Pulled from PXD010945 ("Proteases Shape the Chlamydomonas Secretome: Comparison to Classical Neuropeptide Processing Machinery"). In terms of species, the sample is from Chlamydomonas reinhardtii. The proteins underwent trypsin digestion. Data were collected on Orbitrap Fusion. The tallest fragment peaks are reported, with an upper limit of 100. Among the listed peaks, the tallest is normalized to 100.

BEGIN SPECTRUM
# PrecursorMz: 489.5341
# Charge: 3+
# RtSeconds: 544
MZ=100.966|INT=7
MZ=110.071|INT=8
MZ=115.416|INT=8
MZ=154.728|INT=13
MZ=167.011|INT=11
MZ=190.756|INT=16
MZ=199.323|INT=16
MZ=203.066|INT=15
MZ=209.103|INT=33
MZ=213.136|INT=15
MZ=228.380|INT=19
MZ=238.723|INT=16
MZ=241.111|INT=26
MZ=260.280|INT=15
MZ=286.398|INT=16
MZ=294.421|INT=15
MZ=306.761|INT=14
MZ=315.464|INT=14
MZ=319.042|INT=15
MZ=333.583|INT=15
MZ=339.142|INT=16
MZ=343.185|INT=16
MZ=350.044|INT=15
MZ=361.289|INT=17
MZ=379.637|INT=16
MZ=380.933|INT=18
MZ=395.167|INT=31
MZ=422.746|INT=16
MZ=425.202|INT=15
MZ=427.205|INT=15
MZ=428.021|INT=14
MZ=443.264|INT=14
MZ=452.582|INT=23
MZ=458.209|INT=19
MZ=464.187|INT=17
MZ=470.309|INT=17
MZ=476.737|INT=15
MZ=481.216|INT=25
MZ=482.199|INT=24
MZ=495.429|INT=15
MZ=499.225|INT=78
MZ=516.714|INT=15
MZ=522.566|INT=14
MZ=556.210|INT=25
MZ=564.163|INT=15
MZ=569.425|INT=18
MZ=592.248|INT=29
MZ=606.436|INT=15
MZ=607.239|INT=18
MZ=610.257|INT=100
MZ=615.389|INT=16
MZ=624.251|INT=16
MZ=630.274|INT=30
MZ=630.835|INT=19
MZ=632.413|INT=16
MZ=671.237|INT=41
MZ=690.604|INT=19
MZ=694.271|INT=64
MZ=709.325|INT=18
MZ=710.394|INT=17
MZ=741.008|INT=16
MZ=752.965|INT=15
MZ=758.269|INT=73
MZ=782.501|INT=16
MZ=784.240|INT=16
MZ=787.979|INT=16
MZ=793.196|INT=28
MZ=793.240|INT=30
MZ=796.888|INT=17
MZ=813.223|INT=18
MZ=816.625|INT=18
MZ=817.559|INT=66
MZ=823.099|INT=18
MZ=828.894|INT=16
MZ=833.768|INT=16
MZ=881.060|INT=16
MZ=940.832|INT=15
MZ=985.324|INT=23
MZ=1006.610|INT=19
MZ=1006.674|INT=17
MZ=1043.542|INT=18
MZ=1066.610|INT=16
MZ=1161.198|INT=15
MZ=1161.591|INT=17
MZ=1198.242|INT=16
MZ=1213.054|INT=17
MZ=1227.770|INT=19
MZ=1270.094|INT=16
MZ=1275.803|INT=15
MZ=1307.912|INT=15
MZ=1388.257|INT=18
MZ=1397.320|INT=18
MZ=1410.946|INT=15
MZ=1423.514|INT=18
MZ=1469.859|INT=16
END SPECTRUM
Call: AHADSQVSDDM[+15.9949]M[+15.9949]K - 0.99
Cleavages seen: 7 of 12
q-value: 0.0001
Species: Chlamydomonas reinhardtii
Neutral mass: 1465.580 Da
Fragment assignments:
610.26  b6
758.27  y6
694.27  y6-CH4SO
671.24  y5
209.10  b2
395.17  b4
592.25  b6-H2O
556.21  y4
482.20  b5
607.24  y5-CH4SO
709.33  b7
464.19  b5-H2O
379.64  y6++
110.07  imm H